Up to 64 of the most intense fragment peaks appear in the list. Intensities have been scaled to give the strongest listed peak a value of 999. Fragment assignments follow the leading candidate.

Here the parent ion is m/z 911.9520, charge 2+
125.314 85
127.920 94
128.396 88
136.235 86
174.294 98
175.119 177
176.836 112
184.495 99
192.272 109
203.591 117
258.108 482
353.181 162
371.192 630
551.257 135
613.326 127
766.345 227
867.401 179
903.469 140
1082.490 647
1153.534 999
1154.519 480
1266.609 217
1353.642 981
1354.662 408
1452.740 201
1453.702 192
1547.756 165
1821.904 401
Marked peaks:
  175.12 y1 +R
  551.26 y4 +NFD
  766.35 y6 +SQ
  867.40 y7 +T
  1082.49 y9 +SQ
  1153.53 y10 +A
  1266.61 y11 +L
  1353.64 y12 +S
  258.11 b2 +QE
  371.19 b3 +L
  353.18 b3-H2O
Candidate peptides:
#1 QELVSLASQTSQNFDR 99%
Modified residues: none
Theoretical neutral mass: 1821.8857 Da
Precursor error: +2.1 ppm
Bond coverage: 10 of 15
Source protein: phosphatidylinositol-3,4-bisphosphate 4-phosphatase (LOC113508359, A0A7E5X1S8)
Observed mass: 1821.889 Da

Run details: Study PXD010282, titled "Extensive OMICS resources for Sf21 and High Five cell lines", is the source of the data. Organisms in this study: Spodoptera frugiperda and Trichoplusia ni. Recorded for this sample: strain: High Five; material: cells; extract: tryptic peptides, high pH reversed-phase prefractionated; method: MaxQuant Andromeda peak list, HCD FTMS. Peptides were produced with trypsin as the protease. Peaks come from MaxQuant's processed lists, in which most multiply charged fragments are given as 1+.